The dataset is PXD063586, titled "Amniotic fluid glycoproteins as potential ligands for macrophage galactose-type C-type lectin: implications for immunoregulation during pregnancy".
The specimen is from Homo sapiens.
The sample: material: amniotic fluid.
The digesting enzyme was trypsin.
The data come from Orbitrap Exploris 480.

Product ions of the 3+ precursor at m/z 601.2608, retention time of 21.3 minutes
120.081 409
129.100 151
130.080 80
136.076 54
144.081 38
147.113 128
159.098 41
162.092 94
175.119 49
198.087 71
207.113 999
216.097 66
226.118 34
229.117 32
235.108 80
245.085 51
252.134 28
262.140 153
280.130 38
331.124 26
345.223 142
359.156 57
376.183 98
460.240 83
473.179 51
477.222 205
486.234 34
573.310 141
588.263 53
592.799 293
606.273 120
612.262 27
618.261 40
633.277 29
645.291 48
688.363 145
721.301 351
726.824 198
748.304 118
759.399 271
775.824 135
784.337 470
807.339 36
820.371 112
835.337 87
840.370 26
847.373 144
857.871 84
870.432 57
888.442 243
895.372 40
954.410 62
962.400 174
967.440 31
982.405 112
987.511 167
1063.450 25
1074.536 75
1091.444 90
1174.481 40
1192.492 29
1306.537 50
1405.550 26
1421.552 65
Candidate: SFDYH[Carbamidomethyl]QFVDETNDK
Estimated probability: 0.75
Could also be: something else 0.25
Annotated peaks:
m/z 147.113: y1
m/z 262.140: y2
m/z 376.183: y3
m/z 606.273: y5
m/z 721.301: y6
m/z 820.371: y7
m/z 967.440: y8
m/z 645.291: y10²⁺
m/z 726.824: y11²⁺
m/z 784.337: y12²⁺
m/z 857.871: y13²⁺
m/z 235.108: b2
m/z 835.337: b6
m/z 982.405: b7
m/z 359.156: y3-NH3
m/z 588.263: y5-H2O
m/z 775.824: y12-NH3²⁺
m/z 207.113: a2
m/z 807.339: a6
m/z 954.410: a7
m/z 198.087: int(TN-H2O)
m/z 216.097: int(TN)
m/z 331.124: int(TND)
m/z 473.179: int(DYH[Carbamidomethyl])
m/z 633.277: int(YH[Carbamidomethyl]QF)
m/z 120.081: immonium F
m/z 136.076: immonium Y